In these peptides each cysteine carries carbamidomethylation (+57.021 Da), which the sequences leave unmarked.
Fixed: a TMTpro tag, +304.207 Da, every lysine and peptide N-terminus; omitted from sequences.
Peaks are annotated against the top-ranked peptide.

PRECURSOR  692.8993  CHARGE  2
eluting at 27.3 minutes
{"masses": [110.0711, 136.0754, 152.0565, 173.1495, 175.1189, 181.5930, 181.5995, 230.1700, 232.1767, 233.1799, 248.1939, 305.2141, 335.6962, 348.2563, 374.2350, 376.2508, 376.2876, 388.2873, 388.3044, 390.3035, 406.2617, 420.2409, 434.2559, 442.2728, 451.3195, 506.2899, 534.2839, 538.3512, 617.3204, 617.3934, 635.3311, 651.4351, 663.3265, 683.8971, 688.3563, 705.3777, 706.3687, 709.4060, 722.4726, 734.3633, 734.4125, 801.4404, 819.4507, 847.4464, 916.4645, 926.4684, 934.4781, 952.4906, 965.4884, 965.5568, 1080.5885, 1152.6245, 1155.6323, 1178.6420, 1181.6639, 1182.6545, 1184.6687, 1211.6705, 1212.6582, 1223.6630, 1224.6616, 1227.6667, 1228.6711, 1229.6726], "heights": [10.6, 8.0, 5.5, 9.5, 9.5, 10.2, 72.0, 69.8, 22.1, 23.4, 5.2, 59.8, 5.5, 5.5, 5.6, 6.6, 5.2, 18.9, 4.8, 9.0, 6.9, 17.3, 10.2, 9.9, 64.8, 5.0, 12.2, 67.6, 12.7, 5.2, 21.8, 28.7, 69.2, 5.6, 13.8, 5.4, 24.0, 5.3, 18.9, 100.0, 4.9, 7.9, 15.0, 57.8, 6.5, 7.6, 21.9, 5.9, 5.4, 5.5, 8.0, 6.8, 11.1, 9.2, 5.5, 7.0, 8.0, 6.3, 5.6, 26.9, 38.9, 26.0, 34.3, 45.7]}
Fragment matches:
- 451.3195: y1 +K
- 538.3512: y2 +S
- 651.4351: y3 +I
- 722.4726: y4 +A
- 965.5568: y6 +NE
- 420.2409: b1 +S(+27.99)
- 534.2839: b2 +N
- 663.3265: b3 +E
- 734.3633: b4 +A
- 847.4464: b5 +I
- 934.4781: b6 +S
- 916.4645: b6-H2O
- 506.2899: a2
- 635.3311: a3
- 706.3687: a4
- 819.4507: a5
- 683.8971: p-H2O++
- 305.2141: cleaved tag
Proposed sequence: S(+27.99)NEAISK
Match probability: 0.90
Theoretical neutral mass: 1383.7855 Da
Mass error: -1.0 ppm
Explained intensity: 48%
Bonds covered: 6 of 6
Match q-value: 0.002
Protein's organism: Mus musculus
Residues whose order the peaks leave open: none

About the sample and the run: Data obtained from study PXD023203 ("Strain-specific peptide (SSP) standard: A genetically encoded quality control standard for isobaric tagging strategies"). Source organism: Mus musculus. Recorded for this sample: material: liver; mixed channels: liver from 8 mouse strains (129S1/SvImJ, A/J, C57BL/6J, CAST/EiJ, NOD/ShiLtJ, NZO/HlLtJ, PWK/PhJ, WSB/EiJ). The digesting enzyme was trypsin. Acquisition details: instrument Orbitrap Eclipse, fragmentation HCD.